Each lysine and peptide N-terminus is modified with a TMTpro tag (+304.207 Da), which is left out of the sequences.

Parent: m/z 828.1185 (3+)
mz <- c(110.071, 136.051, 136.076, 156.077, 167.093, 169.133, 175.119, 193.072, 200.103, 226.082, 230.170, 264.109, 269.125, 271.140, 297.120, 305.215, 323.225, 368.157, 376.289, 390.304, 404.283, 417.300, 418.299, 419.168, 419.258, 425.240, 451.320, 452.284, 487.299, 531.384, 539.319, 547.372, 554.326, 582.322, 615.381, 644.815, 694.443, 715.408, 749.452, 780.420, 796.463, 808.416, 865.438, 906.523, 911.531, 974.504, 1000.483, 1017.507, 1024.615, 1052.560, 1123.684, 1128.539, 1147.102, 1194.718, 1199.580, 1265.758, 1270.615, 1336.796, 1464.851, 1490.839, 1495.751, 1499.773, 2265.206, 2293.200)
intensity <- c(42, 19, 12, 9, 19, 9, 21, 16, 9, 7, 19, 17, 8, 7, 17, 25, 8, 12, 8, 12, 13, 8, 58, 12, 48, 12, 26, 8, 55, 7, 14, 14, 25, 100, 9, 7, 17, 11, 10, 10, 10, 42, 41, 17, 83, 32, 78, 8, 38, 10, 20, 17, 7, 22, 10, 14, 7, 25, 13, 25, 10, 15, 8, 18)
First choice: NYPEGH[Oxidation]QAAAVLPVLDLAQR
Match confidence: good
Modified residues: oxidation on H6 | Elemental formula: C104[13C]7H177N29[15N]2O33 | Precursor mass error: +1.5 ppm | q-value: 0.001 | Protein match: NADH dehydrogenase [ubiquinone] flavoprotein 2, mitochondrial (Ndufv2, Q9D6J6) | Protein positions: 68-87 | Precursor neutral mass: 2481.334 Da
Fragment matches:
H immonium: 110.071
Y immonium: 136.076
y1: 175.119
int(QA): 200.103
int(QAA): 271.140
whole tag: 305.215
b1: 419.258
int(PVLD): 425.240
y4: 487.299
a2: 554.326
b2: 582.322
b9++: 644.815
y6: 715.408
a4: 780.420
y7-H2O: 796.463
b4: 808.416
b5: 865.438
y8: 911.531
b6-H2O: 1000.483
y9: 1024.615
y10: 1123.684
b7-H2O: 1128.539
y11: 1194.718
b8-H2O: 1199.580
y12: 1265.758
b9-H2O: 1270.615
y13: 1336.796
y14: 1464.851

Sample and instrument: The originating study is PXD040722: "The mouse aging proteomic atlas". The origin of the sample is Mus musculus. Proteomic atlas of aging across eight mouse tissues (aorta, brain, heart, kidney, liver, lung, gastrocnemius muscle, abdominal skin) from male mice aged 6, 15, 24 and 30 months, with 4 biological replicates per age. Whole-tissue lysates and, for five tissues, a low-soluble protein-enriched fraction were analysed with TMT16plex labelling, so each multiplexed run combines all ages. Sample conditions: strain: C57BL/6J; genotype: wild type; mixed in run: ages 6, 15, 24 and 30 months. The digest was prepared with trypsin. The instrument used was Orbitrap Fusion Lumos.